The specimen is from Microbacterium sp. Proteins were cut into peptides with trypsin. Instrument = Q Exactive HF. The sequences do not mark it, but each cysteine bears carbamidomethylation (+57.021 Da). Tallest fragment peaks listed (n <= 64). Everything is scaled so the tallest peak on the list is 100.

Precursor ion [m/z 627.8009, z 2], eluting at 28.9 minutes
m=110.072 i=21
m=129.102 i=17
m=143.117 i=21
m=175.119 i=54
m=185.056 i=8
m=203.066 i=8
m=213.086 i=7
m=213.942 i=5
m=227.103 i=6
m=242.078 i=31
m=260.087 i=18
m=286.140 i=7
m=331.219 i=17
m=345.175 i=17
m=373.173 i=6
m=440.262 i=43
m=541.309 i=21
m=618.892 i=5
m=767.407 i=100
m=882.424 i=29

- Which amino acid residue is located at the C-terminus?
  Alanine, written A.

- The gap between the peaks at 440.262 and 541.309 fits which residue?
  The step is 101.047; threonine (T) has residue mass 101.048 and matches it.

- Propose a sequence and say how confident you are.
  1. DSGIDPETPPRA (confidence 99%)

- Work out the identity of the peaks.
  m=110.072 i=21 [?]
m=129.102 i=17 [?]
m=143.117 i=21 [?]
m=175.119 i=54 [?]
m=185.056 i=8 [b2-H2O]
m=203.066 i=8 [b2]
m=213.086 i=7 [int(DP)]
m=213.942 i=5 [?]
m=227.103 i=6 [int(PE)]
m=242.078 i=31 [b3-H2O]
m=260.087 i=18 [b3]
m=286.140 i=7 [int(GID)]
m=331.219 i=17 [?]
m=345.175 i=17 [a4]
m=373.173 i=6 [b4]
m=440.262 i=43 [y4]
m=541.309 i=21 [y5]
m=618.892 i=5 [?]
m=767.407 i=100 [y7]
m=882.424 i=29 [y8]

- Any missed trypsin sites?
  1: after R11.

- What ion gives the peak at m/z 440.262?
  That's y4 at m/z 440.262, in other words the last 4 residues (PPRA), charge 1+.

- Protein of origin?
  Sec-independent protein translocase protein TatA (tatA, A0AAJ5VE51, Microbacterium maritypicum), residues 67 to 78.

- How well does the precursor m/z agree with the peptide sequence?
  The error is -1.2 ppm, given a calculated m/z of 627.8017.